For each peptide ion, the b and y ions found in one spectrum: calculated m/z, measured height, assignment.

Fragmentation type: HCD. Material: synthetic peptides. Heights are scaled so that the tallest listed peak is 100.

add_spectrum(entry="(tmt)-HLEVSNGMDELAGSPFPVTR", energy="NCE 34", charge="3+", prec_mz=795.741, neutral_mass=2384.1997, peakList={175.119: (11, "y(1)"), 276.167: (7, "y(2)"), 305.182: (6, "b(3)^2+"), 310.182: (3, "y(5)^2+"), 354.716: (9, "b(4)^2+"), 358.708: (11, "y(6)^2+"), 367.229: (14, "b(1)"), 398.232: (8, "b(5)^2+"), 455.253: (20, "b(6)^2+"), 472.288: (36, "y(4)"), 480.313: (15, "b(2)"), 483.764: (68, "b(7)^2+"), 549.284: (8, "b(8)^2+"), 606.798: (65, "b(9)^2+"), 609.356: (39, "b(3)"), 619.356: (7, "y(5)"), 671.319: (81, "b(10)^2+"), 708.424: (34, "b(4)"), 716.409: (79, "y(6)"), 727.861: (13, "b(11)^2+"), 803.441: (21, "y(7)"), 860.462: (100, "y(8)"), 909.499: (13, "b(6)"), 931.500: (84, "y(9)"), 966.521: (22, "b(7)"), 1044.584: (17, "y(10)"), 1097.561: (10, "b(8)"), 1173.626: (6, "y(11)"), 1212.588: (6, "b(9)"), 1288.653: (12, "y(12)"), 1341.631: (12, "b(10)")})

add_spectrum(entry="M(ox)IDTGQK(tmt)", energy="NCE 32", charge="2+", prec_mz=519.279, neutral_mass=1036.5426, peakList={261.127: (37, "b(2)"), 331.705: (2, "y(4)^2+"), 376.154: (27, "b(3)"), 376.276: (39, "y(1)"), 477.201: (7, "b(4)"), 504.334: (20, "y(2)"), 561.356: (62, "y(3)"), 662.403: (53, "y(4)"), 777.430: (100, "y(5)"), 890.514: (5, "y(6)")})

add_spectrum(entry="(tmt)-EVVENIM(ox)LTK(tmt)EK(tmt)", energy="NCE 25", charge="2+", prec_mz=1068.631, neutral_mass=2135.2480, peakList={359.213: (29, "b(1)"), 376.276: (75, "y(1)"), 458.281: (81, "b(2)"), 505.318: (31, "y(2)"), 557.350: (73, "b(3)"), 686.392: (51, "b(4)"), 725.939: (30, "y(8)^2+"), 790.460: (25, "y(9)^2+"), 800.435: (53, "b(5)"), 839.994: (26, "y(10)^2+"), 862.576: (31, "y(3)"), 889.529: (62, "y(11)^2+"), 913.519: (100, "b(6)"), 963.624: (49, "y(4)"), 1223.743: (45, "y(6)"), 1450.870: (35, "y(8)"), 1579.913: (34, "y(9)")})

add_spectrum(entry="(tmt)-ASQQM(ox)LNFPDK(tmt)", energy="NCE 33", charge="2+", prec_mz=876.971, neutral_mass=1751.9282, peakList={301.207: (24, "b(1)"), 376.276: (100, "y(1)"), 388.239: (14, "b(2)"), 491.303: (3, "y(2)"), 516.298: (20, "b(3)"), 588.355: (75, "y(3)"), 644.357: (24, "b(4)"), 735.424: (23, "y(4)"), 791.392: (8, "b(5)"), 849.467: (19, "y(5)"), 904.476: (6, "b(6)"), 962.551: (11, "y(6)"), 1018.519: (9, "b(7)"), 1109.586: (2, "y(7)"), 1165.587: (8, "b(8)"), 1237.645: (1, "y(8)"), 1377.667: (6, "b(10)"), 1452.735: (2, "y(10)")})